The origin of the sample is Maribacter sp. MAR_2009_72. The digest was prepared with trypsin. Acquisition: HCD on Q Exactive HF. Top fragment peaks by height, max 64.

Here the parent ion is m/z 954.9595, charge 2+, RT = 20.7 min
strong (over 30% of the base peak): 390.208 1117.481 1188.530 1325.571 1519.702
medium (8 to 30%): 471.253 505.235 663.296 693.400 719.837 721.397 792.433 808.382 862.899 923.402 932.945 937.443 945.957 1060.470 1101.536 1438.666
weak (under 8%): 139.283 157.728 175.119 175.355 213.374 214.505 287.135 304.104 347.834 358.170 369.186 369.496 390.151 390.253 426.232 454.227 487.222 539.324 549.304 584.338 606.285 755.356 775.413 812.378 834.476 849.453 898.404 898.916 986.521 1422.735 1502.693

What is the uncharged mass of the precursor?
The expression (m/z − 1.00728) × 2 evaluates to 1907.904 Da.

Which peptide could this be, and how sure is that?
LATNALHAGHDTTTN[Deamidated]GGTR
Certainty: secure, 99%

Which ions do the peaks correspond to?
175.12,y1+
287.14,ATN internal
358.17,ATNA internal
390.21,y4+
454.23,b5-NH3+
471.25,b5+
487.22,y5-H2O+
505.24,y5+
584.34,b6+
606.29,y6+
663.30,y13++
693.40,a7+
719.84,y14++
721.40,b7+
755.36,y15++
775.41,b8-NH3+
792.43,b8+
808.38,y8+
812.38,y16++
849.45,b9+
862.90,y17++
898.40,y18++
923.40,y9+
945.96,precursor-H2O++
986.52,b10+
1060.47,y10+
1101.54,b11+
1117.48,y11+
1188.53,y12+
1325.57,y13+
1438.67,y14+
1502.69,b15-NH3+
1519.70,b15+

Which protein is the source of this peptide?
O-acetylhomoserine sulfhydrylase (SAMN05192540_0407, A0A1H4JKG6, Maribacter dokdonensis), residues 6 to 24.